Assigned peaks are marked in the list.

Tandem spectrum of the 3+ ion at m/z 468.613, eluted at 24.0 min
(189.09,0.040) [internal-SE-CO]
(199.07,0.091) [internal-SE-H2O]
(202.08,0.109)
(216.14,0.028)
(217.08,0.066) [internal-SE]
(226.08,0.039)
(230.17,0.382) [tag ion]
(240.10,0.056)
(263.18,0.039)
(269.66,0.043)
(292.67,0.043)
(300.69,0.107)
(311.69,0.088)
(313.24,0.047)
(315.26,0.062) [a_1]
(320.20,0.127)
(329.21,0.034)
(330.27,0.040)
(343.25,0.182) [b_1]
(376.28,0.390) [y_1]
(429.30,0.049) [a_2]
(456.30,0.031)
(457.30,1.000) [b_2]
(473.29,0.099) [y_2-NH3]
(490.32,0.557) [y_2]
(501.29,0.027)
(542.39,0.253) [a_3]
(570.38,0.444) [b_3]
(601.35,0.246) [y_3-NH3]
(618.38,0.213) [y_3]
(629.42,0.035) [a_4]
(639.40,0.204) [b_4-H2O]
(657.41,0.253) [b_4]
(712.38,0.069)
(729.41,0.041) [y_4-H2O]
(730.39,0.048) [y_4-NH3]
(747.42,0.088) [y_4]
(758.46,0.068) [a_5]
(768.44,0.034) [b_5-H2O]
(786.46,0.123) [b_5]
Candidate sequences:
1. [+229.1629]-INISEQNK[+229.1629] [firm]
Elemental formula: C55[13C]8H108N14[15N]2O19 | Measured neutral mass: 1402.817 Da | Stretches of unproven order: none

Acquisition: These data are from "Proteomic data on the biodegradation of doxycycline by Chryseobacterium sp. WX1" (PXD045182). In terms of species, the sample is from Chryseobacterium sp. P567. Sample details: strain: WX1; material: cells; time: 24 h; medium: doxycycline degradation medium. Digestion: trypsin. How were the spectra acquired? On Orbitrap Exploris 480, using HCD.